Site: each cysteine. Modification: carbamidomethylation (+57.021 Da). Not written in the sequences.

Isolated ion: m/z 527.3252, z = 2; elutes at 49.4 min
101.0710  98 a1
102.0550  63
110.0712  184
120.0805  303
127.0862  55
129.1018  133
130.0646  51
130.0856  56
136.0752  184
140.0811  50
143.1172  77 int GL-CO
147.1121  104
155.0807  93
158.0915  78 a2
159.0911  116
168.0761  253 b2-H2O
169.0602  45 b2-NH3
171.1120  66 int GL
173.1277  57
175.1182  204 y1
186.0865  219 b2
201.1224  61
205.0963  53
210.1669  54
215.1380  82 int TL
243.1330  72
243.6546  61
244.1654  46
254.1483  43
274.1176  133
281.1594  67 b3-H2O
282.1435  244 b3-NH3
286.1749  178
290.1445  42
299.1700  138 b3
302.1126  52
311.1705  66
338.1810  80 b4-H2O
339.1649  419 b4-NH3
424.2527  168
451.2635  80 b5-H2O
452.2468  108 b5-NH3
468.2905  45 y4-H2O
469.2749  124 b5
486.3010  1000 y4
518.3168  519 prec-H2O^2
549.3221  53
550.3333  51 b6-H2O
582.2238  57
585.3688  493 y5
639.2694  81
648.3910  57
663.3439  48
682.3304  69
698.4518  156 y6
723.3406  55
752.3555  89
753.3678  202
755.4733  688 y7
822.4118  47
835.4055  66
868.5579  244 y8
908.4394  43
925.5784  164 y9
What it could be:
1. QGLGLVPTLR (prob. 99%)
Modified residues: none | Calculated monoisotopic mass: 1052.6342 Da | Explained intensity: 63% | Protein match: Uncharacterized protein ZK1073.1-like (LOC116302426, A0A6P8IKT5) | Measured neutral mass: 1052.636 Da | Peptide ends: one end was not made by the enzyme | Order not fixed by the main ion series: P7-L9

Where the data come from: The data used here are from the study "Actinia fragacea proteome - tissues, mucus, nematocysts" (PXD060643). Sample origin: Actinia fragacea. Sample details: extract: SDT buffer protein extract, trypsin digest. The proteins were cleaved with trypsin. Spectra were acquired on Q Exactive HF.